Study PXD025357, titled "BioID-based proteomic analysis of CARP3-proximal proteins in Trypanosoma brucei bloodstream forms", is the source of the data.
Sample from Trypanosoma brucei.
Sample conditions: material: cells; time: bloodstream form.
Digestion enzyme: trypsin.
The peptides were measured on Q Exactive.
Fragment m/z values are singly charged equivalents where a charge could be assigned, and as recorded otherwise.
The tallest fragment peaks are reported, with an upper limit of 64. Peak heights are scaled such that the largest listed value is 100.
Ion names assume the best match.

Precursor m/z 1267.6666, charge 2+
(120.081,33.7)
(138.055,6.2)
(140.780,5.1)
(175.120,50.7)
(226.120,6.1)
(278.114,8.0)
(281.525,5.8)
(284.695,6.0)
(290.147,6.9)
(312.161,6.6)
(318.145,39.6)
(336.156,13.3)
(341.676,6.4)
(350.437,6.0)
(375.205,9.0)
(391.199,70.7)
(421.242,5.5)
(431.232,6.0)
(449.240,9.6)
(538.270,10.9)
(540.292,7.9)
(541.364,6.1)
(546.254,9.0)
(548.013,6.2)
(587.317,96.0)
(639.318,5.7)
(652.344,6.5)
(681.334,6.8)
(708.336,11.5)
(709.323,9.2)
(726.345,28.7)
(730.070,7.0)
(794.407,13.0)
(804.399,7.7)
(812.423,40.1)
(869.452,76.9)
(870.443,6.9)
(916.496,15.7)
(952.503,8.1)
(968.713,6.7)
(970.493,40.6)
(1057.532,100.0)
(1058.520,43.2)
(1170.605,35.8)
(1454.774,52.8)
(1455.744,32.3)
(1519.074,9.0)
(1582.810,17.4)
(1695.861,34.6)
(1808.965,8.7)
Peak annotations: y1+ +R 175.120; y2+ +D 290.147; y3+ +T 391.199; y5+ +PV 587.317; y7+ +PQ 812.423; y8+ +G 869.452; y9+ +T 970.493; y10+ +S 1057.532; y11+ +L 1170.605; y14+ +GNL 1454.774; y15+ +Q 1582.810; y17+ +LL 1808.965; b3+ +STF 336.156; b4+ +I 449.240; b6+ +NY 726.345; b8+ +LL 952.503; y7-H2O+ 794.407; b3-H2O+ 318.145; b4-H2O+ 431.232; b5-NH3+ 546.254; b6-H2O+ 708.336; b6-NH3+ 709.323; a4+ 421.242; internal PQ 226.120; internal NY 278.114; internal FIN 375.205; internal FINY 538.270; imm F 120.081
Plausible peptides:
1) STFINYLLQGNLLSTGPQPVTDR [confident, 99%]
Formula: C113H180N30O36; Explained intensity: 77%; Organism: Trypanosoma brucei; Measured neutral mass: 2533.319 Da